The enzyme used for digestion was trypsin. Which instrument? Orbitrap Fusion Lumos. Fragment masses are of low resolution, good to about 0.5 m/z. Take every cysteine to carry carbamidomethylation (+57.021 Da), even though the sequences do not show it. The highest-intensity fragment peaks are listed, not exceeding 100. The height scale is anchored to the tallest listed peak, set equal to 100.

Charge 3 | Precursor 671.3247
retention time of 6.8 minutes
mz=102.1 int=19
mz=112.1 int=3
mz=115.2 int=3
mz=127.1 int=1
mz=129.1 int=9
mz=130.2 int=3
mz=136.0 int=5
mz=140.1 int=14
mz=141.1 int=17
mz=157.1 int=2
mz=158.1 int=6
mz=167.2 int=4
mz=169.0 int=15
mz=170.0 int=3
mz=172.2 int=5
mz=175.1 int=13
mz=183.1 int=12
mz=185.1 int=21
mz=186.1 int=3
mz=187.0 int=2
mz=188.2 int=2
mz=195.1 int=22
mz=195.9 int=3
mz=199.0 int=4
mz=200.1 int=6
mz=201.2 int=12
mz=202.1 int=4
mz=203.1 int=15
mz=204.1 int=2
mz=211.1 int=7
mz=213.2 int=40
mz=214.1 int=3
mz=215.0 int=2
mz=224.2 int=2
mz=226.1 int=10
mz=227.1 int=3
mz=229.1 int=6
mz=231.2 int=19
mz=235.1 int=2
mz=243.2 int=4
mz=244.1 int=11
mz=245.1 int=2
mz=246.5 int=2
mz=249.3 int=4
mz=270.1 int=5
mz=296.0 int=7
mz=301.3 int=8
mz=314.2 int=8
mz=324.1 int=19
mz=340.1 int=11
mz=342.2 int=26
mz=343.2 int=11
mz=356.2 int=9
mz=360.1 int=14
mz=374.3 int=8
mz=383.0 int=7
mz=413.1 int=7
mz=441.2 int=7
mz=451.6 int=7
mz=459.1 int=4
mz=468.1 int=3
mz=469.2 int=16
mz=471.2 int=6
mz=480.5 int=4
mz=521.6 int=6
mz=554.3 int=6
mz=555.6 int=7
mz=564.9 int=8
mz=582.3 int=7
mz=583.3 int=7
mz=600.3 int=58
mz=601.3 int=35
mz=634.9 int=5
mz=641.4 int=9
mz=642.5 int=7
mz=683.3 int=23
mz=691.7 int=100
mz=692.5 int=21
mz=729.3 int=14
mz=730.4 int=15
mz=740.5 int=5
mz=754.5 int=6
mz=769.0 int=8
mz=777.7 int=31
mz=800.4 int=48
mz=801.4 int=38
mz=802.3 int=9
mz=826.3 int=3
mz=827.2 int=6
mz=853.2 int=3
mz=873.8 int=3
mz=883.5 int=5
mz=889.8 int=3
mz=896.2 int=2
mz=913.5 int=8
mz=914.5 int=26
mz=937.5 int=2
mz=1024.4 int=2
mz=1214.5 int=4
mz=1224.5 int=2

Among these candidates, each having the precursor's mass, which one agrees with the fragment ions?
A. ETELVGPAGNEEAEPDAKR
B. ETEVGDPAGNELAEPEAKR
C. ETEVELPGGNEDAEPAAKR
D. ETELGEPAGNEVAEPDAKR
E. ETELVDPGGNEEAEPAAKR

B = ETEVGDPAGNELAEPEAKR. b and y ion matches: 7 for A, 14 for B, 8 for C, 7 for D and 5 for E.

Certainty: near certain
Fragment annotation: {"a1": 102.1, "y1-H2O": 157.1, "y1": 175.1, "a2": 203.1, "b2-H2O": 213.2, "b2": 231.2, "b3-H2O or y9-H2O+++": 342.2, "y3-H2O": 356.2, "b3": 360.1, "y3": 374.3, "b4-H2O": 441.2, "b4": 459.1, "y5-H2O": 582.3, "y5": 600.3, "y13++": 691.7, "y6": 729.3, "y15++": 777.7, "y7": 800.4, "y8": 913.5}